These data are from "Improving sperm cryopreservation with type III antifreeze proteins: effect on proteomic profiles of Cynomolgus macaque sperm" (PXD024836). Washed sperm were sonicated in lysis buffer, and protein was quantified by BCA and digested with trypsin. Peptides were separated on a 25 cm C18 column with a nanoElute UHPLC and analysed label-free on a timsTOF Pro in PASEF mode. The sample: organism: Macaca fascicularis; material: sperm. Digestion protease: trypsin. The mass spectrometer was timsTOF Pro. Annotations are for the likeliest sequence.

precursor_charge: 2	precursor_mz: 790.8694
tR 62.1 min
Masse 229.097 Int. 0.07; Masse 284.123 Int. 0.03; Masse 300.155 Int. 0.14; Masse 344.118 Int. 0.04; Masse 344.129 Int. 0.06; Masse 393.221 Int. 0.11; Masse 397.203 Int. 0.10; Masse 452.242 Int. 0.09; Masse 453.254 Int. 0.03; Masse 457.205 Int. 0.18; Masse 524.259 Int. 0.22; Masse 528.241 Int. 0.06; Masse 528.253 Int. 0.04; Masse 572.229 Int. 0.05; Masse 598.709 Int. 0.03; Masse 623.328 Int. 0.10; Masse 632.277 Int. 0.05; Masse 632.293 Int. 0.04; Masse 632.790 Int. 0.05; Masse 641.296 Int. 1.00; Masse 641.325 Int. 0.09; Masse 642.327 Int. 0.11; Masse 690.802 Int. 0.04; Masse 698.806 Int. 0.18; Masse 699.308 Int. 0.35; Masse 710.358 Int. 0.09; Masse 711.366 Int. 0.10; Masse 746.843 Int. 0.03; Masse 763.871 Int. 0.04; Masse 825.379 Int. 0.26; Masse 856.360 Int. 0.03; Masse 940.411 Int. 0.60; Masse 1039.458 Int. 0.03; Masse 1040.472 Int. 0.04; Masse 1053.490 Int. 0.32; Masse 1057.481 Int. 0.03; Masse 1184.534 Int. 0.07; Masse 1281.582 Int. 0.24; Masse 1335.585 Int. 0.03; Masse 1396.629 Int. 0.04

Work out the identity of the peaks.
393.221  y3+
524.259  y4+
623.328  y5+
710.358  y6+
825.379  y7+
940.411  y8+
1053.490  y9+
1184.534  y10+
1281.582  y11+
641.296  y11++
698.806  y12++
300.155  b3+
397.203  b4+
528.241  b5+
641.325  b6+
1057.481  b10+
1335.585  b12+
632.293  y11-H2O++
632.790  y11-NH3++
746.843  y13-NH3++
1039.458  b10-H2O+
229.097  internal PM
457.205  internal LDPM
572.229  internal PMLDD

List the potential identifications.
ALDPMLDDSVMFAR
Est. probability: 0.99

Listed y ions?
y3, y4, y5, y6, y7, y8, y9, y10, y11 and y12.

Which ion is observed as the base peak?
The ion y11++ gives the peak at m/z 641.296; it corresponds to the last 11 residues (PMLDDSVMFAR), charge 2+.

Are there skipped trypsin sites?
No missed sites.

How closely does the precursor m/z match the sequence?
By calculation the m/z is 790.8760, which means an error of -8.3 ppm.